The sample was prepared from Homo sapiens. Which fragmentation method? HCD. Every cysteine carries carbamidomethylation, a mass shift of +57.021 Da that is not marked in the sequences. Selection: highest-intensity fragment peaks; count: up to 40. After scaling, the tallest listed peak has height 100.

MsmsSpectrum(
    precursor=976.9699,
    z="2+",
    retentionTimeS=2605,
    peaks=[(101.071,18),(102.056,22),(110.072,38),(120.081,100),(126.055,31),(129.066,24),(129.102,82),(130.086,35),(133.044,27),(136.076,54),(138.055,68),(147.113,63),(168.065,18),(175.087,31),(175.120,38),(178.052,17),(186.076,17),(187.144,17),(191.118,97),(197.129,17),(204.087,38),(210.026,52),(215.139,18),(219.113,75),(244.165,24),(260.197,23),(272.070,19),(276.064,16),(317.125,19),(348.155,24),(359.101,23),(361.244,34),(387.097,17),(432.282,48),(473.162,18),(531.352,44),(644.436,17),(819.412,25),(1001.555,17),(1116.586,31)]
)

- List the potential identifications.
  AFECDTLDNNEIVATIK (confident, 99%)

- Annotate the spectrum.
  y1 147.113, y2 260.197, y3 361.244, y4 432.282, y5 531.352, y6 644.436, y9 1001.555, y10 1116.586, b2 219.113, b3 348.155, y1-H2O 129.102, y1-NH3 130.086, a2 191.118, int TL-CO 187.144, int TL-H2O 197.129, int TL 215.139, int CD 276.064, int DNNE 473.162, imm. E 102.056, imm. F 120.081, imm. C(cam) 133.044

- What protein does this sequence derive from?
  Sperm acrosome membrane-associated protein 1 (SPACA1, Q9HBV2), residues 180 to 196.

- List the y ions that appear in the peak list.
  y1, y2, y3, y4, y5, y6, y9 and y10.

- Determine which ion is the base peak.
  Peak m/z 120.081 -> imm. F: the immonium ion of phenylalanine.